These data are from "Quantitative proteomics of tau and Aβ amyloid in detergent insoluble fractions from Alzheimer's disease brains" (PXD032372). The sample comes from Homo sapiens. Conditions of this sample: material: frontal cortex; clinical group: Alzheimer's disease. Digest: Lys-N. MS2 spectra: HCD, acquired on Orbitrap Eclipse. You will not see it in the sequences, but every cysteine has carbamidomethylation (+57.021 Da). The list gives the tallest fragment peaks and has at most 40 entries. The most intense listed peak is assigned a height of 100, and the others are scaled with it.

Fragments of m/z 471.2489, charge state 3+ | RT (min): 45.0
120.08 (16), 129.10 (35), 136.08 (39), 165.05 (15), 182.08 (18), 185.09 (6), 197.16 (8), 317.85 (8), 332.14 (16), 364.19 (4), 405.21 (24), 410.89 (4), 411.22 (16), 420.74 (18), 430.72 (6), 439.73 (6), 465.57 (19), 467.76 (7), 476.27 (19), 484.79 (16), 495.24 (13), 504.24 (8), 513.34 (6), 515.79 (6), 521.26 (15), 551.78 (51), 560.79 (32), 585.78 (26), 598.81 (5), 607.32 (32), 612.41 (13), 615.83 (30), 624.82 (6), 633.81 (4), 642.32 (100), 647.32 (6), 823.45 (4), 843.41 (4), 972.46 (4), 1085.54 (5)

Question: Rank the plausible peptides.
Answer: KLEGRRLDFDY
Estimated confidence: confident, 99%

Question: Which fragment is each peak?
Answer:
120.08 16 imm. F
129.10 35 unknown
136.08 39 imm. Y
165.05 15 unknown
182.08 18 y1
185.09 6 unknown
197.16 8 unknown
317.85 8 unknown
332.14 16 unknown
364.19 4 unknown
405.21 24 unknown
410.89 4 unknown
411.22 16 b4-17
420.74 18 unknown
430.72 6 unknown
439.73 6 unknown
465.57 19 p-17^3
467.76 7 unknown
476.27 19 b8-17^2
484.79 16 b8^2
495.24 13 unknown
504.24 8 unknown
513.34 6 unknown
515.79 6 unknown
521.26 15 y8^2
551.78 51 unknown
560.79 32 unknown
585.78 26 y9^2
598.81 5 unknown
607.32 32 b10-17^2
612.41 13 unknown
615.83 30 b10^2
624.82 6 unknown
633.81 4 y10-17^2
642.32 100 y10^2
647.32 6 unknown
823.45 4 unknown
843.41 4 unknown
972.46 4 unknown
1085.54 5 unknown